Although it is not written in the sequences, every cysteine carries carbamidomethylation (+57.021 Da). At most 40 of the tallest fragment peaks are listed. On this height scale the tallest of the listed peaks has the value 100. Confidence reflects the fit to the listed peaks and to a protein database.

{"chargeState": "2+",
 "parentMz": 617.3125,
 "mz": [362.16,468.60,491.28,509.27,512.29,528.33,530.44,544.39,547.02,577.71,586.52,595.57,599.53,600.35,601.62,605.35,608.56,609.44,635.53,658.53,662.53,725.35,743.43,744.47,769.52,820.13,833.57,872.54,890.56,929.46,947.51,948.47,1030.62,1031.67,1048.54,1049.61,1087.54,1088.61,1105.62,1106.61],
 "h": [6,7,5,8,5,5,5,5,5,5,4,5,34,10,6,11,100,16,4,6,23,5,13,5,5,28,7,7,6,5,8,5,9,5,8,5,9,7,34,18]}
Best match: KGTGFSFFGTGK
Est. probability: 99%
Other candidates: none found
Calculated mass: 1232.6190 Da | Precursor error: -6.9 ppm | Share of listed intensity explained: 52% | Backbone bonds with an ion: 9 of 11 | Neutral mass: 1232.610 Da
Labelled peaks: y4 362.16, y5 509.27, p-H2O^2 608.56, y7 743.43, y7 13C 744.47, y8 890.56, y9 947.51, y9 13C 948.47, b10 1030.62, b10 13C 1031.67, y10 1048.54, y10 13C 1049.61, b11 1087.54, y11 1105.62, y11 13C 1106.61

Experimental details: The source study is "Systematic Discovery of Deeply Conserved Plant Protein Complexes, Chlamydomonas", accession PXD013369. Organism of origin: Chlamydomonas reinhardtii. Protease for the digest: trypsin. Fragments were measured at unit resolution, so match them within 0.5 m/z.